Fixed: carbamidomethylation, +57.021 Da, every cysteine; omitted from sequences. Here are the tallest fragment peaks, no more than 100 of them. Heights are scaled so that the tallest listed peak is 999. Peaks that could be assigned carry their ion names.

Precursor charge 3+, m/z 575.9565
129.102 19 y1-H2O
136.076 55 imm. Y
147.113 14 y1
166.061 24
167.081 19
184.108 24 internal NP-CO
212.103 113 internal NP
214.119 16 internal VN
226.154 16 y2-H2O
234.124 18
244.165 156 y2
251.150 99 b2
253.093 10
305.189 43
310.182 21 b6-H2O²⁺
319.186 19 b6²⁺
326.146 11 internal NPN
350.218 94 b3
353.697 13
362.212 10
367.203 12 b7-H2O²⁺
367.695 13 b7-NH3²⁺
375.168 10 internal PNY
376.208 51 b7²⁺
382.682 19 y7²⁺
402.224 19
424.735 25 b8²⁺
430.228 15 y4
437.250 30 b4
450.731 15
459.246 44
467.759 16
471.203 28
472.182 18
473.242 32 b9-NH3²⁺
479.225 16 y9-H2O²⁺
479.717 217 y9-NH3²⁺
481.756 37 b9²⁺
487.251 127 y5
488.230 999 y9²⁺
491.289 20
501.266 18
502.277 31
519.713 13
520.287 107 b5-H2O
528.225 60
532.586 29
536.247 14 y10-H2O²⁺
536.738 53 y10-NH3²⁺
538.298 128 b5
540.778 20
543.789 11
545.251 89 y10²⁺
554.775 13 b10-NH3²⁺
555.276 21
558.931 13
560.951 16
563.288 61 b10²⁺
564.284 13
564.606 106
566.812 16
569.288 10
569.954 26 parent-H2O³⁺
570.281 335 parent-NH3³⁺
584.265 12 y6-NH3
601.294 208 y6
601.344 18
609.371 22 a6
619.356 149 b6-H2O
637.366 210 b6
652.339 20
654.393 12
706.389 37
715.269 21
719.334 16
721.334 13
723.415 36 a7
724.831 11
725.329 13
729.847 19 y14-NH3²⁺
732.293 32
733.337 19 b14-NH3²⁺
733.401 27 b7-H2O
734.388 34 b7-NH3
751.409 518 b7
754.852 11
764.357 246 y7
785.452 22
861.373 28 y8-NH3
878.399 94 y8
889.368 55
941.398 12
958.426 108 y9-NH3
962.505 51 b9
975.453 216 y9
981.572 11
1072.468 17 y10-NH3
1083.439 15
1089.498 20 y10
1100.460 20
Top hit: IHVSTVNPNYNGGEPK
Certainty: 0.99
Next best: n/a
PTMs: none
Monoisotopic mass: 1724.8482 Da
Error: -0.3 ppm
Intensity explained: 84%
Bond coverage: 13 of 15

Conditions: Sample details: run type: standard. How were the ions fragmented? By HCD. No biological sample was used; the peptides were synthesised.